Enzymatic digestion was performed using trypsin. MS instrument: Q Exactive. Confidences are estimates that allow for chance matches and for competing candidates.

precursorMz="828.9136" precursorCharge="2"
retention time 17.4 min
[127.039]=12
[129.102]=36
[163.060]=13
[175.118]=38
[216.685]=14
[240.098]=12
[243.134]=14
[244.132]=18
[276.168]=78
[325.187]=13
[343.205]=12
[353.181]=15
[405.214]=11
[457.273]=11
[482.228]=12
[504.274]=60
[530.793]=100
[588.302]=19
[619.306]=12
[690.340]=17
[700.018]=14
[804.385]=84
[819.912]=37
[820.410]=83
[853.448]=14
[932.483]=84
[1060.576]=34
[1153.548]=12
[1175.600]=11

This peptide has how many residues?
Its length is 14 residues.

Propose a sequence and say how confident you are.
1. [Gln->pyro-Glu]-QQLEDKKNADVETR	0.99

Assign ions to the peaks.
175.12 = y1 +R | 276.17 = y2 +T | 405.21 = y3 +E | 504.27 = y4 +V | 619.31 = y5 +D | 690.34 = y6 +A | 804.39 = y7 +N | 932.48 = y8 +K | 1060.58 = y9 +K | 530.79 = y9^2+ | 1175.60 = y10 +D | 588.30 = y10^2+ | 240.10 = b2 +[Gln->pyro-Glu]-QQ | 353.18 = b3 +L | 482.23 = b4 +E | 853.45 = b7 +DKK | 1153.55 = b10 +NAD | 325.19 = a3 | 819.91 = prec-H2O^2+ | 820.41 = prec-NH3^2+ | 243.13 = int(LE) | 244.13 = int(DK)